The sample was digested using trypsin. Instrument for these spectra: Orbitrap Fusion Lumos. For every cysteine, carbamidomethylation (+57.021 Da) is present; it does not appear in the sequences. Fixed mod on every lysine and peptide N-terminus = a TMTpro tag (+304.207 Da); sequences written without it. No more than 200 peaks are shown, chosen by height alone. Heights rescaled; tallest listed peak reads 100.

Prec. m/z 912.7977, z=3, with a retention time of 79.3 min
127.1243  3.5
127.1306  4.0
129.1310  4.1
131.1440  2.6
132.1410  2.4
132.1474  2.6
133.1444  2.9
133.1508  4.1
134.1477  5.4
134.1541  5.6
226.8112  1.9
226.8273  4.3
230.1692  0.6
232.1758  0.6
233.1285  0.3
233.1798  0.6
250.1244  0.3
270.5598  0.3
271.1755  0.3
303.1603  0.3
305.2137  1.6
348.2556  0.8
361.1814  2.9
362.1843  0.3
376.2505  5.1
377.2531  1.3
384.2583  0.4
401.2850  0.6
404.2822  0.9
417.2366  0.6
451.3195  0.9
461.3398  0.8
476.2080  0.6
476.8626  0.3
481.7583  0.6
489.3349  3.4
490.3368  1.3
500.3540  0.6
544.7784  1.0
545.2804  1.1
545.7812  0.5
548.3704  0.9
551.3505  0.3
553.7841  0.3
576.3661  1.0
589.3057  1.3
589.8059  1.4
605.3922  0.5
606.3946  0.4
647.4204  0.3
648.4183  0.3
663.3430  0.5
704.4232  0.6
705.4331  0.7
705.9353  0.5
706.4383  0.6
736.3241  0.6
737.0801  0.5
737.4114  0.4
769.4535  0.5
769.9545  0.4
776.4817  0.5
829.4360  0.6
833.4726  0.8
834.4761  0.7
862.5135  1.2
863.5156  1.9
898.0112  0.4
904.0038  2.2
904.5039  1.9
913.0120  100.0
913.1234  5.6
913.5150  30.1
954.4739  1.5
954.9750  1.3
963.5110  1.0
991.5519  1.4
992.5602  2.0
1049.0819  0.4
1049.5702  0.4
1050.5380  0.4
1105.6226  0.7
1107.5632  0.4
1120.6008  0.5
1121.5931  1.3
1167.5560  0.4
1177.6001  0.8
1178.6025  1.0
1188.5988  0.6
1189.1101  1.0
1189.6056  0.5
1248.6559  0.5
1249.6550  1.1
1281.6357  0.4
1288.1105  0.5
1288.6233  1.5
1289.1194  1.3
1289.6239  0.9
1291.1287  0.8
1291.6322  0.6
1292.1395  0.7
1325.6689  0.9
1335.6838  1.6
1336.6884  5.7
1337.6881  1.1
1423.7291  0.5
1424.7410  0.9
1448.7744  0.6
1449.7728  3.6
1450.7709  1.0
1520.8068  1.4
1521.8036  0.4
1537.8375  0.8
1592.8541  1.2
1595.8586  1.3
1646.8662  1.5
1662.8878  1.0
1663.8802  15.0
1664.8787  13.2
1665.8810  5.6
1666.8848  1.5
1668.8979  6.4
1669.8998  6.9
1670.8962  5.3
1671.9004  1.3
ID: VFYDGSLGSETALLSRPYN(deam)GER [moderate]
Neutral mass: 2735.371 Da
Interpreted peaks: reporter ion 134.1541, reporter ion 134.1477, reporter ion 129.1310, reporter ion 133.1508, reporter ion 127.1306, reporter ion 127.1243, reporter ion 133.1444, y(3) 361.1814, reporter ion 131.1440, reporter ion 132.1474, reporter ion 132.1410, intact tag 305.2137, y(18)²⁺ 954.4739, y(18)²⁺ M+1 954.9750, b(19)²⁺ M+1 1189.1101, b(1) 404.2822, y(4) 476.2080, b(4) 829.4360, y(6) 736.3241, b(19)²⁺ 1188.5988, b(19)²⁺ M+2 1189.6056, b(21)²⁺ 1281.6357, b(2) 551.3505, y(3) M+1 362.1843